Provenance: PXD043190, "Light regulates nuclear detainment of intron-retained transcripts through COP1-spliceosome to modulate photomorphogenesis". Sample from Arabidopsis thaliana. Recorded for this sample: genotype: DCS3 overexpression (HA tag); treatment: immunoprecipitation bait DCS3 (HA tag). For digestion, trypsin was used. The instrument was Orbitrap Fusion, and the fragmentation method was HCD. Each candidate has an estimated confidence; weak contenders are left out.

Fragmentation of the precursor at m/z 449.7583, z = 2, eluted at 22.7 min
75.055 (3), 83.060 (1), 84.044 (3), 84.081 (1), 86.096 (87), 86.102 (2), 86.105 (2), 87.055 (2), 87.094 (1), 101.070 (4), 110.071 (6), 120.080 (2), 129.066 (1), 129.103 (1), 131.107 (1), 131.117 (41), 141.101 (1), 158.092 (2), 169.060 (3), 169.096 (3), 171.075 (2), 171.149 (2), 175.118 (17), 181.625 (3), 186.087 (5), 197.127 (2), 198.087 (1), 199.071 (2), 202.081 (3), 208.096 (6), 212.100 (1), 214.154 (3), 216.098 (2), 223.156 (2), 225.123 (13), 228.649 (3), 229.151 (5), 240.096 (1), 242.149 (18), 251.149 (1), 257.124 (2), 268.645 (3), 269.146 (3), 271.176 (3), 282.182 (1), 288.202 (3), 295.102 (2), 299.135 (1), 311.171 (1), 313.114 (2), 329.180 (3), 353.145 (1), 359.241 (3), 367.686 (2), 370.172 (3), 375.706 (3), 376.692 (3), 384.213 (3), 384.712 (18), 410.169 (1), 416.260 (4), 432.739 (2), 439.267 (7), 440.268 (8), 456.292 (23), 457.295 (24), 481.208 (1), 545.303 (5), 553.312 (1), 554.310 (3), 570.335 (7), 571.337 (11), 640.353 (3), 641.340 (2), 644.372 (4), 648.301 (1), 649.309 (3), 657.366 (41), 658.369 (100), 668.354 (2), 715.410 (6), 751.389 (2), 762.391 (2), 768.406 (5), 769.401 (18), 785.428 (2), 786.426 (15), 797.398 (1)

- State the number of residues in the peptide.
  8 amino acid residues.

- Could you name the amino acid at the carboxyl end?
  R (arginine).

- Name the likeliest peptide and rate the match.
  LQSNPALR, 99%

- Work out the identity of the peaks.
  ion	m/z
Imm-Q-NH3	84.044
Imm-L/I	86.096
Imm-N	87.055
Imm-Q	101.070
y1-NH3	158.092
y1	175.118
a2	214.154
b2-NH3	225.123
y4(2+)	228.649
b2	242.149
y2-NH3	271.176
internal PAL	282.182
y2	288.202
internal SNP	299.135
b3-H2O	311.171
b3	329.180
y3	359.241
internal SNPA	370.172
y7-H2O(2+)	384.213
y4-NH3	439.267
y4	456.292
y5-NH3	553.312
y5	570.335
y6	657.366
y7	785.428

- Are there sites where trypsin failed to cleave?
  No missed cleavages.